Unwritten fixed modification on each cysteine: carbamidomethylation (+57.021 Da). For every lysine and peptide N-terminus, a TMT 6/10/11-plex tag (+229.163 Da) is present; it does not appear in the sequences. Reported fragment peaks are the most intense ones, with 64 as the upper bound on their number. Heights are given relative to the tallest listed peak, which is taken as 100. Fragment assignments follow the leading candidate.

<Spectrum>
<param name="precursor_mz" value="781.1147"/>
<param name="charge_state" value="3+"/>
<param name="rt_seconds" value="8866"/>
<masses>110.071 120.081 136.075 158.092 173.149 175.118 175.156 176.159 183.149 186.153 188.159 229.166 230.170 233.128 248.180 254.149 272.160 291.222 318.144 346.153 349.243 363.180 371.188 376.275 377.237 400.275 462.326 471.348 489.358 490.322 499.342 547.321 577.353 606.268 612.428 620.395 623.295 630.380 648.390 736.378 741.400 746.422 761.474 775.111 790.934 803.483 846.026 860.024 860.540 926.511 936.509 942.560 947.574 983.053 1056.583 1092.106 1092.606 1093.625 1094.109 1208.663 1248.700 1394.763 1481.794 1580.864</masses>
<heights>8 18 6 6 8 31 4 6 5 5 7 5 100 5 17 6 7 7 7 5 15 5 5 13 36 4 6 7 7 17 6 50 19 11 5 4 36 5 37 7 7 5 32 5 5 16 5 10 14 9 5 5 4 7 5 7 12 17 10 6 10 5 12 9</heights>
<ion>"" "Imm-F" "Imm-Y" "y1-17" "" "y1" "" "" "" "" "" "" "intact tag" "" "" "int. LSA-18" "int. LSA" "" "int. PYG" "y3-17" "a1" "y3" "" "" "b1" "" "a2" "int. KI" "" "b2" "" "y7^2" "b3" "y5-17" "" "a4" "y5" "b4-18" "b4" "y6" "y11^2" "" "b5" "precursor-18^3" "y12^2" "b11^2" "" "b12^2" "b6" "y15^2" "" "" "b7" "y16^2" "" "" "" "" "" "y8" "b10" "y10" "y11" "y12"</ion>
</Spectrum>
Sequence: FLSAIVSSVDKIPYGMR
Assignment confidence: 99%
Not ruled out: -
Modified residues: only the fixed ones; Elemental formula: C102[13C]8H179N23[15N]2O28S; Error: -2.5 ppm; Backbone bonds with an ion: 13 of 16; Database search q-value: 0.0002; From protein: Ras GTPase-activating-like protein IQGAP1 (Iqgap1, Q9JKF1); Residues the ladder does not order: S8-V9, P13-Y14, G15-M16

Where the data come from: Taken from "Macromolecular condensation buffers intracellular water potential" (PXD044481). The analysed material came from Mus musculus. Primary mouse lung fibroblasts were adapted for two weeks to different temperatures and medium osmolarities to study proteome and phosphoproteome adaptation to changes in water potential. Ten samples (five conditions in duplicate) were TMT-labelled, pooled and fractionated. Conditions of this sample: material: primary lung fibroblasts; tmt channels: control, hypoosmotic, hyperosmotic, low temperature, high temperature (duplicates) mixed in one run. Proteins were cut into peptides with trypsin. MS instrument: Q Exactive | fragmentation: HCD.